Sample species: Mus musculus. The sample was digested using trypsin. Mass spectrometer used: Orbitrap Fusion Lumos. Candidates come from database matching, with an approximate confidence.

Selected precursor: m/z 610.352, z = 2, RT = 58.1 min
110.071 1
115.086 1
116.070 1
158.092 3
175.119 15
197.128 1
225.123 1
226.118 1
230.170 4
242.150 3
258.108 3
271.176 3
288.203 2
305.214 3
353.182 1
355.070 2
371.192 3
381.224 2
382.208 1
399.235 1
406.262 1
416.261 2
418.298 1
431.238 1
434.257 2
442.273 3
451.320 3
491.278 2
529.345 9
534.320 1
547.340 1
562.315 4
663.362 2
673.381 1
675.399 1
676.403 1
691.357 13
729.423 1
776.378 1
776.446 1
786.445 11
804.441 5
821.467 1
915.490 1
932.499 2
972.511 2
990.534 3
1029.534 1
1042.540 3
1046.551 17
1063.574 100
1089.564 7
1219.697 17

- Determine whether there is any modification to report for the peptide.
  Yes. Present: a TMTpro tag on the N-terminus.

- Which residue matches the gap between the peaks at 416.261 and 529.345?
  Subtraction gives 113.084, which matches the residue mass of leucine or isoleucine (L/I) (113.084).

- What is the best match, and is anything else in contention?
  1) [TMTpro]-EGAELQLR | 99%

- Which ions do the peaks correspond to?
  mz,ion
158.092,y1-NH3
175.119,y1
258.108,int. GAE
271.176,y2-NH3
288.203,y2
305.214,intact tag
353.182,int. ELQ-H2O
371.192,int. ELQ
399.235,y3-NH3
406.262,a1
416.261,y3
434.257,b1
491.278,b2
529.345,y4
534.320,a3
562.315,b3
663.362,a4
691.357,b4
729.423,y6
776.446,a5
786.445,y7
804.441,b5
932.499,b6
1219.697,precursor

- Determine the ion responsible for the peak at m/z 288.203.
  The signal at m/z 288.203 corresponds to y2, namely the last 2 residues (LR), charge 1+.

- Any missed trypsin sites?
  There are none.